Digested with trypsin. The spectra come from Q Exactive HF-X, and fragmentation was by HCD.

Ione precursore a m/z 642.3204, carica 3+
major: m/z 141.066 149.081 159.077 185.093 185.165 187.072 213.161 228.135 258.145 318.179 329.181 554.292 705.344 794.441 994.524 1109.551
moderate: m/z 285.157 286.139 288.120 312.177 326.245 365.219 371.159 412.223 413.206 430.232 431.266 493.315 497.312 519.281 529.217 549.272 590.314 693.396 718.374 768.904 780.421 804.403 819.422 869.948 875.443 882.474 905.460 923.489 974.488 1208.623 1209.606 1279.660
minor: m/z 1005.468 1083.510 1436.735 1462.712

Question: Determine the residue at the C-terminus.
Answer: Lysine, written K.

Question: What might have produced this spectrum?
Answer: GETTTK[Formyl]AVDAETAEKAFK (probable, 90%)

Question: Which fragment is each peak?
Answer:
| m/z | ion |
|---|---|
| 159.077 | a2 |
| 187.072 | b2 |
| 228.135 | K[Formyl]A internal |
| 258.145 | TK[Formyl] internal |
| 286.139 | AVD internal |
| 288.120 | b3 |
| 329.181 | TK[Formyl]A internal |
| 365.219 | y3 |
| 371.159 | b4-H2O |
| 430.232 | TTK[Formyl]A internal |
| 493.315 | y4 |
| 693.396 | y6 |
| 718.374 | y13++ |
| 768.904 | y14++ |
| 794.441 | y7 |
| 819.422 | y15++ |
| 869.948 | y16++ |
| 923.489 | y8 |
| 994.524 | y9 |
| 1109.551 | y10 |
| 1208.623 | y11 |
| 1279.660 | y12 |